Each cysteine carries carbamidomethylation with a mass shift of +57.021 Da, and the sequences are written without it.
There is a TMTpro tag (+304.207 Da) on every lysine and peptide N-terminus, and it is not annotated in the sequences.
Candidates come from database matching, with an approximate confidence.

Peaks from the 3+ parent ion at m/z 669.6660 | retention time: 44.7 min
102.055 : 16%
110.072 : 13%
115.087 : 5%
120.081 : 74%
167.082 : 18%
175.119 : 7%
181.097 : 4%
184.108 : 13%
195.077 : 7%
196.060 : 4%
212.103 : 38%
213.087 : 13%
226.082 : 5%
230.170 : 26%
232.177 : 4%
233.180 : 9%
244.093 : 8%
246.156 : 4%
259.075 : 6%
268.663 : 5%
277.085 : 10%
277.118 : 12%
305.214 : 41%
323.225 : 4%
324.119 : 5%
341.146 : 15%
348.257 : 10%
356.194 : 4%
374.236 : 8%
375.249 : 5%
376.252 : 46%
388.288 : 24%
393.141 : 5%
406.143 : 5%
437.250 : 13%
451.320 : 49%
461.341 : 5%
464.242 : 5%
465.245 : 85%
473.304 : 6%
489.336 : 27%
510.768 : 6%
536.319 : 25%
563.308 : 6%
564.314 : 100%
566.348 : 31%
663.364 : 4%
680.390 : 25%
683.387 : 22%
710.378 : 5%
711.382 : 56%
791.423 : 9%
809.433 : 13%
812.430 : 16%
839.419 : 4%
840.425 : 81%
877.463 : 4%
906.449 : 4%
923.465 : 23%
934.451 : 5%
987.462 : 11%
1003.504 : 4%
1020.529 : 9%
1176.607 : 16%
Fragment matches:
- 451.320: y1+ +K
- 566.348: y2+ +D
- 680.390: y3+ +N
- 809.433: y4+ +E
- 1020.529: y6+ +PN
- 510.768: y6++
- 465.245: b1+ +C
- 564.314: b2+ +V
- 711.382: b3+ +F
- 840.425: b4+ +E
- 987.462: b5+ +M[+15.9949]
- 663.364: y3-NH3+
- 791.423: y4-H2O+
- 906.449: y5-NH3+
- 1003.504: y6-NH3+
- 923.465: b5-CH4SO+
- 437.250: a1+
- 536.319: a2+
- 683.387: a3+
- 812.430: a4+
- 184.108: int(PN-CO)
- 212.103: int(PN)
- 226.082: int(NE-H2O)
- 244.093: int(NE)
- 259.075: int(EM[+15.9949]-H2O)
- 277.085: int(EM[+15.9949])
- 277.118: int(FE)
- 341.146: int(PNE)
- 102.055: immonium E
- 120.081: immonium F
- 305.214: whole tag
Peptide call: CVFEM[+15.9949]PNENDK
Assignment confidence: 99%
Calculated monoisotopic mass: 2005.9734 Da
Precursor error: +1.4 ppm
Share of listed intensity explained: 72%
Bond coverage: 9 of 10
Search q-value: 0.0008
From protein: Vesicle-associated membrane protein-associated protein A (VAPA, Q9P0L0)
Protein's organism: Homo sapiens
Neutral mass: 2005.976 Da
Residues the ladder does not order: P6-N7

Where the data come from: The sample was obtained from Homo sapiens. Sample conditions: strain: PC3; fraction: 7. Peptides were produced with trypsin as the protease. Mass spectrometer: Q Exactive. Fragmentation method: HCD.